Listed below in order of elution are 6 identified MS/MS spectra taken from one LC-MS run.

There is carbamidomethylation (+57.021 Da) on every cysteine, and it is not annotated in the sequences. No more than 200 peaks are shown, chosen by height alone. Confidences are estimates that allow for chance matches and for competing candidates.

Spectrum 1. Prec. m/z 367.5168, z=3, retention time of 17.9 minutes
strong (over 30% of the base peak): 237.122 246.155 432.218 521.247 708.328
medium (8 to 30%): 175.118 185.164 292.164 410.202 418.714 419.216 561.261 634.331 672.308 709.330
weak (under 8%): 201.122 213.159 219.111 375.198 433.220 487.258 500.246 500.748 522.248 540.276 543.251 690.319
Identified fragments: y(1) +R 175.118 | y(2) +A 246.155 | y(3) +E 375.198 | y(4) +G 432.218 | y(5) +E 561.261 | y(6) +F 708.328 | y(7)²⁺ +K 418.714 | y(8)²⁺ +Y 500.246 | b(4) 540.276 | y(5)-H2O 543.251 | y(6)-H2O 690.319 | y(7)-NH3²⁺ 410.202 | a(2) 237.122 | int YK 292.164 | y(7)²⁺ M+1 419.216 | y(4) M+1 433.220 | y(8)²⁺ M+1 500.748 | y(6) M+1 709.330
Best hit: TYKFEGEAR
Match confidence: 0.99
Other possibilities: n/a
Modified residues: none; Monoisotopic mass: 1099.5298 Da; Precursor mass error: -1.1 ppm; Share of listed intensity explained: 80%

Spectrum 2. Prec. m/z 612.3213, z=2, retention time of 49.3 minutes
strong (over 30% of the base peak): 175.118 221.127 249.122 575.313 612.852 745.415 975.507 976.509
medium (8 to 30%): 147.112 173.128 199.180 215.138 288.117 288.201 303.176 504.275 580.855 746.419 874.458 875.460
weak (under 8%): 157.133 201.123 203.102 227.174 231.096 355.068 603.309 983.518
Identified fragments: y(1) +R 175.118 | y(2) +L 288.201 | y(4) +SE 504.275 | y(5) +A 575.313 | y(7) +GL 745.415 | y(8) +E 874.458 | y(9) +T 975.507 | b(2) +TF 249.122 | a(2) 221.127 | precursor-H2O²⁺ 603.309 | int TE-CO 203.102 | int TE 231.096 | int TEG 288.117 | y(7) M+1 746.419 | y(8) M+1 875.460 | y(9) M+1 976.509
Best hit: TFTEGLASELR
Match confidence: 0.90
Other possibilities: n/a
Modified residues: none; Monoisotopic mass: 1222.6194 Da; Precursor mass error: +7.1 ppm; Share of listed intensity explained: 77%

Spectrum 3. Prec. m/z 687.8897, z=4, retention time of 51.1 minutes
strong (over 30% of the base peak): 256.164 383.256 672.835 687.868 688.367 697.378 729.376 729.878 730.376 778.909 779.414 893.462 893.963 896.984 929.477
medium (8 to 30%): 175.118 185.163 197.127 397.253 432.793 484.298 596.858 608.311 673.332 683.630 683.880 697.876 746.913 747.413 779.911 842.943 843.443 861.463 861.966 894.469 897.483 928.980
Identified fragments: y(1) +R 175.118 | y(10)²⁺ 608.311 | y(11)²⁺ +E 672.835 | y(12)²⁺ +L 729.376 | y(13)²⁺ +V 778.909 | y(14)²⁺ +Q 842.943 | y(15)²⁺ +T 893.462 | y(16)²⁺ +A 928.980 | b(4) 484.298 | b(7)²⁺ +PVI 397.253 | b(11)²⁺ 596.858 | y(12)-CH4SO²⁺ 697.378 | y(13)-CH4SO²⁺ 746.913 | y(15)-CH4SO²⁺ 861.463 | y(16)-CH4SO²⁺ 896.984 | precursor-NH3⁴⁺ 683.630 | int PV 197.127 | y(11)²⁺ M+1 673.332 | precursor-NH3⁴⁺ M+1 683.880 | y(12)-CH4SO²⁺ M+1 697.876 | y(12)²⁺ M+1 729.878 | y(12)²⁺ M+2 730.376 | y(13)-CH4SO²⁺ M+1 747.413 | y(13)²⁺ M+1 779.414 | y(13)²⁺ M+2 779.911 | y(14)²⁺ M+1 843.443 | y(15)-CH4SO²⁺ M+1 861.966 | y(15)²⁺ M+1 893.963 | y(15)²⁺ M+2 894.469 | y(16)-CH4SO²⁺ M+1 897.483 | y(16)²⁺ M+1 929.477
Best hit: RQAKPVIVATQVLESM(+15.99)IQNPRPTR
Match confidence: 0.90
Other possibilities: n/a
Modified residues: oxidation on M16; Monoisotopic mass: 2747.5229 Da; Precursor mass error: +2.5 ppm; Share of listed intensity explained: 79%

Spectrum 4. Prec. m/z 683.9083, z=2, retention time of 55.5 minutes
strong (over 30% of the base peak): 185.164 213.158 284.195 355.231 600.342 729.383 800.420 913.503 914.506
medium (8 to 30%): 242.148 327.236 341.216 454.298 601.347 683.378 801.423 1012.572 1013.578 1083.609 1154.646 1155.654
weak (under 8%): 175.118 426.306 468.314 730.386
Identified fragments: y(1) +R 175.118 | y(6) 600.342 | y(7) +E 729.383 | y(8) +A 800.420 | y(9) +L 913.503 | y(10) +V 1012.572 | y(11) +A 1083.609 | y(12) +A 1154.646 | b(2) +VI 213.158 | b(3) +A 284.195 | b(4) +A 355.231 | b(5) +V 454.298 | a(2) 185.164 | a(4) 327.236 | a(5) 426.306 | int AAV 242.148 | y(6) M+1 601.347 | y(7) M+1 730.386 | y(8) M+1 801.423 | y(9) M+1 914.506 | y(10) M+1 1013.578 | y(12) M+1 1155.654
Best hit: VIAAVLAEPASIGR
Match confidence: 0.99
Other possibilities: n/a
Modified residues: none; Monoisotopic mass: 1365.7980 Da; Precursor mass error: +3.0 ppm; Share of listed intensity explained: 93%

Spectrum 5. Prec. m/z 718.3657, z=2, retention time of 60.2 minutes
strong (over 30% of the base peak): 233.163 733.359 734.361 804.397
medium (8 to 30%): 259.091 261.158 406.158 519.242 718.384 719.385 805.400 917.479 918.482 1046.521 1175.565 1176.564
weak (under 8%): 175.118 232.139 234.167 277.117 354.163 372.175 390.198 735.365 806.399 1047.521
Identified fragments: y(1) +R 175.118 | y(2) +G 232.139 | y(6) 733.359 | y(7) +A 804.397 | y(8) +L 917.479 | y(9) +E 1046.521 | y(10) +E 1175.565 | b(2) +LF 261.158 | b(3) +E 390.198 | b(4) +E 519.242 | a(2) 233.163 | int EE 259.091 | int FE 277.117 | int EEL-H2O 354.163 | int EEL 372.175 | int FEE 406.158 | a(2) M+1 234.167 | y(6) M+1 734.361 | y(6) M+2 735.365 | y(7) M+1 805.400 | y(7) M+2 806.399 | y(8) M+1 918.482 | y(9) M+1 1047.521 | y(10) M+1 1176.564
Best hit: LFEELAPQFEGR
Match confidence: 0.99
Other possibilities: n/a
Modified residues: none; Monoisotopic mass: 1434.7143 Da; Precursor mass error: +1.8 ppm; Share of listed intensity explained: 92%

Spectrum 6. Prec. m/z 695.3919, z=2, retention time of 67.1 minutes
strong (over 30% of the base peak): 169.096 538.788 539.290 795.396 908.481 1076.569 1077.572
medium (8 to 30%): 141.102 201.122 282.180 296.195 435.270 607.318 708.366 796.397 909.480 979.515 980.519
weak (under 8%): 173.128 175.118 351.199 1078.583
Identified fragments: y(1) +R 175.118 | y(3) +IF 435.270 | y(5) +GD 607.318 | y(6) +T 708.366 | y(7) +S 795.396 | y(8) +I 908.481 | y(9) +A 979.515 | y(10) +P 1076.569 | y(10)²⁺ 538.788 | b(2) +LS 201.122 | b(3)-H2O 296.195 | a(2) 173.128 | int PA-CO 141.102 | int PA 169.096 | int IPA 282.180 | y(10)²⁺ M+1 539.290 | y(7) M+1 796.397 | y(8) M+1 909.480 | y(9) M+1 980.519 | y(10) M+1 1077.572 | y(10) M+2 1078.583
Best hit: LSIPAISTGDIFR
Match confidence: 0.99
Other possibilities: n/a
Modified residues: none; Monoisotopic mass: 1388.7664 Da; Precursor mass error: +2.1 ppm; Share of listed intensity explained: 100%

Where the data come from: Enzymatic digestion was performed using trypsin. Spectra from Q Exactive.